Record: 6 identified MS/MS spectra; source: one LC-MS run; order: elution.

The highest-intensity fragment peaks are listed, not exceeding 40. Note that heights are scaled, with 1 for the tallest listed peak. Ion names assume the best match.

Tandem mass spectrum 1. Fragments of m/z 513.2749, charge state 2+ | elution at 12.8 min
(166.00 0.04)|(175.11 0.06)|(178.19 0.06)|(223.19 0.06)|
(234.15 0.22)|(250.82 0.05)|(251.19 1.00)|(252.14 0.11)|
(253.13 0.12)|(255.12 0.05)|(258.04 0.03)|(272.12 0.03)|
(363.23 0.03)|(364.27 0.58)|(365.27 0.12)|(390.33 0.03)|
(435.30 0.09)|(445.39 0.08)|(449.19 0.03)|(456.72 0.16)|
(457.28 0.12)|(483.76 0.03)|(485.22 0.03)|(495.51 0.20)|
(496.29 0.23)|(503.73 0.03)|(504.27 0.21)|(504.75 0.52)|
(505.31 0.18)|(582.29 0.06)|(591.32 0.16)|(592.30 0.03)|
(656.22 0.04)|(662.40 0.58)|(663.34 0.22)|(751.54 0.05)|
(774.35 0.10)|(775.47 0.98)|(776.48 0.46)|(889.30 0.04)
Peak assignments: 175.11 y1 +R; 390.33 y4 +SGA; 591.32 y6 +SN; 662.40 y7 +A; 775.47 y8 +I; 456.72 y9++ +H; 251.19 b2 +LH; 364.27 b3 +I; 435.30 b4 +A; 234.15 b2-NH3; 223.19 a2; 504.75 parent-H2O++; 365.27 b3 M+1; 592.30 y6 M+1; 663.34 y7 M+1; 776.48 y8 M+1
Suggested sequence: LHIASNSGAR [99%]
Molecular formula: C42H72N16O14; Mass error: -6.0 ppm; Cleavages seen: 6 of 9; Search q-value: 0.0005; Protein's organism: Prymnesium parvum; Residues the ladder does not order: S5-N6, S7-A9

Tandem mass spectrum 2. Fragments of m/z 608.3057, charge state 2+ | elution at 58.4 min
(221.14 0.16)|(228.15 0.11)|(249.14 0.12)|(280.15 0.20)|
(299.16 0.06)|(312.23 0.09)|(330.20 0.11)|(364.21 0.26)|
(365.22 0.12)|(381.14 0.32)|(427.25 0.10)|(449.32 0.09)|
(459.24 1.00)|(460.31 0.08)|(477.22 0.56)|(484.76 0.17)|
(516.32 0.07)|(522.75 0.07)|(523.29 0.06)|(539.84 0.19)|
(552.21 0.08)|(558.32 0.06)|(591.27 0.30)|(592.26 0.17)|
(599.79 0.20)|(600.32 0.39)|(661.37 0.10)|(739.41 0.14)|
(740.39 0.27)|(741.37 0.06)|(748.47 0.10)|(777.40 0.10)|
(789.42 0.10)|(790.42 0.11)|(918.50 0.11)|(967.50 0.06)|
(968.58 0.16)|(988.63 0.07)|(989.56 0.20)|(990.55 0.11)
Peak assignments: 739.41 y7; 967.50 y9 +DL; 249.14 b2 +TF; 364.21 b3 +D; 477.22 b4 +L; 591.27 b6 +GG; 228.15 y2-H2O; 459.24 b4-H2O; 516.32 b5-H2O; 221.14 a2; 449.32 a4; 460.31 b4-H2O M+1
Suggested sequence: TFDLGGHEIAR [90%]
Molecular formula: C53H82N16O17; Mass error: -6.2 ppm; Cleavages seen: 4 of 10; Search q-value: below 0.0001; Protein's organism: Prymnesium parvum; Residues the ladder does not order: T1-F2, H7-R11

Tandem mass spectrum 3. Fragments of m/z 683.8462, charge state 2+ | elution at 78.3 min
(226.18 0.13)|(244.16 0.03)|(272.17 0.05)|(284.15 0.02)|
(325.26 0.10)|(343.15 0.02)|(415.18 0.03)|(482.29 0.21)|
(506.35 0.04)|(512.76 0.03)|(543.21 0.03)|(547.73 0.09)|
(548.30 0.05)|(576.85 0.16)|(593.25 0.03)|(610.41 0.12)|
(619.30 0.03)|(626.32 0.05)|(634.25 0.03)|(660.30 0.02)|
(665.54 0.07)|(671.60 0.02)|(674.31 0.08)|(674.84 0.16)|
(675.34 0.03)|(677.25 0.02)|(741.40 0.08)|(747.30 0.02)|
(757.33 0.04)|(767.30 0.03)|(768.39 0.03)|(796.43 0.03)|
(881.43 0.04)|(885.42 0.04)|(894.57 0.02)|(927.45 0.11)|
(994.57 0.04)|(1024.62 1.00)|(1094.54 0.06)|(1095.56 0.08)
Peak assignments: 272.17 y2 +PR; 482.29 y4 +PI; 610.41 y5 +Q; 741.40 y6 +M; 927.45 y7 +W; 1024.62 y8 +P; 512.76 y8++; 576.85 y9++ +K; 634.25 y10++ +D; 343.15 b3 +[Acetyl]-GDK; 626.32 b5 +PW; 757.33 b6 +M; 885.42 b7 +Q; 1095.56 b9 +PI; 325.26 b3-H2O; 674.84 parent-H2O++
Suggested sequence: [Acetyl]-GDKPWMQPIPR [99%]
Molecular formula: C62H95N17O16S; Mass error: -6.2 ppm; Cleavages seen: 8 of 10; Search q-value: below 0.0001; Protein's organism: Prymnesium parvum; Residues the ladder does not order: P8-I9, P10-R11

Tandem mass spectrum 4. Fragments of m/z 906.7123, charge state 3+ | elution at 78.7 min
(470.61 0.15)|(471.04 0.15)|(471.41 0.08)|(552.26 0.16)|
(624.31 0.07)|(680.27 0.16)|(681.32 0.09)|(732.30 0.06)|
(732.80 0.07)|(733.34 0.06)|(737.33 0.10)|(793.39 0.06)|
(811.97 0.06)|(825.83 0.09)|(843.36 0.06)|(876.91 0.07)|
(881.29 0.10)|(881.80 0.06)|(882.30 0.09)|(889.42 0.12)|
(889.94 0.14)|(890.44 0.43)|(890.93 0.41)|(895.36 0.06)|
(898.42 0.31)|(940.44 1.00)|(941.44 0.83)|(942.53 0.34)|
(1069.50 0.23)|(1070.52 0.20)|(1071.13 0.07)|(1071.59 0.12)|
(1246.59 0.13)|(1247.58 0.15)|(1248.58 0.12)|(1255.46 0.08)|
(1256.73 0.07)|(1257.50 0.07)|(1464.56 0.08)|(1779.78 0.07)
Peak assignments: 552.26 y5; 680.27 y7 +GA; 843.36 y8 +Y; 940.44 y9 +P; 471.04 y9++; 1069.50 y10 +E; 1255.46 y11 +W; 793.39 y14++ +IGC[Carbamidomethyl]; 1246.59 b11; 732.80 b13++ +GC[Carbamidomethyl]; 825.83 b14++ +W; 889.94 b15++ +E; 898.42 b8-H2O; 881.29 b15-H2O++ or b15-NH3++; 681.32 y7 M+1
Suggested sequence: ALYTSHENGC[Carbamidomethyl]IGC[Carbamidomethyl]WEPYGATSGC[Carbamidomethyl]K [90%]
Molecular formula: C115H168N32O39S3; Mass error: -5.8 ppm; Cleavages seen: 8 of 23; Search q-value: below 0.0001; Protein's organism: Prymnesium parvum; Residues the ladder does not order: A1-C10, G12-C13, G18-A19, T20-K24

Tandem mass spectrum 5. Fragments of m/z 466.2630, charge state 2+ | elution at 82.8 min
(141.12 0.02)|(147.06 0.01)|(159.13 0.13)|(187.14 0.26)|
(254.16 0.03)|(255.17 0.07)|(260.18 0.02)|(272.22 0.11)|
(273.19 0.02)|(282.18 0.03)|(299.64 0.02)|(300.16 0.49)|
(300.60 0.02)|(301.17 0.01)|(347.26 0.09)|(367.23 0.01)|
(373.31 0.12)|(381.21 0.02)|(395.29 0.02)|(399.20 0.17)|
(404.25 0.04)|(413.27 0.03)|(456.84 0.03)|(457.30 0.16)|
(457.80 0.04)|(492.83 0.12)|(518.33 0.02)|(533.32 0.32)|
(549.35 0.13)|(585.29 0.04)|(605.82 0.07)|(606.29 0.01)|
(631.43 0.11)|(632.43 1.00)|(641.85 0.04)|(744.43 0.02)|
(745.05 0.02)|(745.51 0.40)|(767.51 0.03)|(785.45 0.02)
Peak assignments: 260.18 y2 +IK; 347.26 y3 +S; 533.32 y4 +W; 632.43 y5 +V; 745.51 y6 +I; 373.31 y6++; 187.14 b2 +DA; 300.16 b3 +I; 399.20 b4 +V; 585.29 b5 +W; 785.45 b7 +SI; 282.18 b3-H2O; 381.21 b4-H2O; 767.51 b7-H2O; 272.22 a3; 457.30 parent-H2O++
Suggested sequence: DAIVWSIK [99%]
Molecular formula: C44H70N10O12; Mass error: -6.5 ppm; Cleavages seen: 6 of 7; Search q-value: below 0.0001; Protein's organism: Prymnesium parvum; Residues the ladder does not order: D1-A2

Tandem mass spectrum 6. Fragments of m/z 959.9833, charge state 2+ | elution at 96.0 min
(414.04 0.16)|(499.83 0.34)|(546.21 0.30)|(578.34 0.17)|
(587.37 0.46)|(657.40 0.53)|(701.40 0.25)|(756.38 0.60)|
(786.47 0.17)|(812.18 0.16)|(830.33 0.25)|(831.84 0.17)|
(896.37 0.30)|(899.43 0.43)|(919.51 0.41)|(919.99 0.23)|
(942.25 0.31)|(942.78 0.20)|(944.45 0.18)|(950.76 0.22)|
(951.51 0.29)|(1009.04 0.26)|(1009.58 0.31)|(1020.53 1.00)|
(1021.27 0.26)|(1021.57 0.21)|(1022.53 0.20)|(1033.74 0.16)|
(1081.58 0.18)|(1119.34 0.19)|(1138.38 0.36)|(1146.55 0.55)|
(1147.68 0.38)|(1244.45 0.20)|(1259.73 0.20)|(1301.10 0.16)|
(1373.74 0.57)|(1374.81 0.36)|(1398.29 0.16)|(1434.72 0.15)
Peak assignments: 657.40 y6; 756.38 y7 +V; 919.51 y8 +Y; 1146.55 y10 +NL; 1259.73 y11 +L; 1373.74 y12 +N; 546.21 b5; 950.76 parent-H2O++; 1147.68 y10 M+1; 1374.81 y12 M+1
Suggested sequence: ATNC[Carbamidomethyl]VNLNLYVNELGPK [90%]
Molecular formula: C83H135N23O27S; Mass error: -5.1 ppm; Cleavages seen: 6 of 16; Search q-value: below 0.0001; Protein's organism: Prymnesium parvum; Residues the ladder does not order: A1-V5, N8-L9, N12-K17

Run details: The sample was sourced from Prymnesium parvum. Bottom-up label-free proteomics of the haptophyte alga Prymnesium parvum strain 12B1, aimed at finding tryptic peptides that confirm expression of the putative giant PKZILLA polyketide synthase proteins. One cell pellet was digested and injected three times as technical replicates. Recorded for this sample: strain: 12B1; material: lyophilized cell pellet; extract: tryptic peptides (urea/SDS lysate). Proteins were digested with trypsin. Fragment spectra were generated by CID and measured on Orbitrap Fusion. Low-resolution MS/MS; allow 0.5 m/z on fragment masses.